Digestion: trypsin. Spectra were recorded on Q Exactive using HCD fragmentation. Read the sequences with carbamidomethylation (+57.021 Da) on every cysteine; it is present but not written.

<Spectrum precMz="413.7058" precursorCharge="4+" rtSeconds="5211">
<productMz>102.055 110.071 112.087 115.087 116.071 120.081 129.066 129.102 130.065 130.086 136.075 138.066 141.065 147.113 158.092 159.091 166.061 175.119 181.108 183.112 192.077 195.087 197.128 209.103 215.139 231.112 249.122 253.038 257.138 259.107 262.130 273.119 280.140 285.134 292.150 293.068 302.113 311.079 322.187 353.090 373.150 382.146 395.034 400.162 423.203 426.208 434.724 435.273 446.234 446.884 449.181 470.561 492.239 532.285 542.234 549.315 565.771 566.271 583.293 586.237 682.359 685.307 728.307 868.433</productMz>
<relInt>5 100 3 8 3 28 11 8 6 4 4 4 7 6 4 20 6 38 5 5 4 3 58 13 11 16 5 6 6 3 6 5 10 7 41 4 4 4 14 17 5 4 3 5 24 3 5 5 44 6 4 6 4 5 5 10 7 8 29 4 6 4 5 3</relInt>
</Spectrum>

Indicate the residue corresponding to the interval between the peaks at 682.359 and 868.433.
The two peaks differ by 186.074; this matches tryptophan (W), residue mass 186.079.

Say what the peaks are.
110.071 imm. H | 446.234 y4 | 292.150 y5²⁺ | 175.119 y1 | 583.293 y5 | 120.081 imm. F | 423.203 y10³⁺ | 159.091 imm. W | 209.103 internal AH | 215.139 a2 | 280.140 internal AAH | 566.271 y5-NH3 | 285.134 internal HF | 565.771 y9²⁺ | 446.884 y11³⁺ | 470.561 y12³⁺ | 257.138 internal HF-CO | 682.359 y6 | 273.119 y2-NH3 | 434.724 y7²⁺ | 181.108 internal AH-CO | 102.055 a1 | 400.162 internal HFD | 158.092 y1-NH3 | 492.239 y8²⁺ | 586.237 internal HFDW | 449.181 internal FDW | 302.113 internal DW | 195.087 internal HG | 868.433 y7 | 426.208 y7-NH3²⁺ | 112.087 imm. R-NH3

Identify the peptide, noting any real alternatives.
1. ELAAHFDWVHGVDR | 99%

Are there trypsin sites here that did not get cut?
It has none.

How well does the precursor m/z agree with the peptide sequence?
Error +2.3 ppm vs. calculated m/z 413.7048.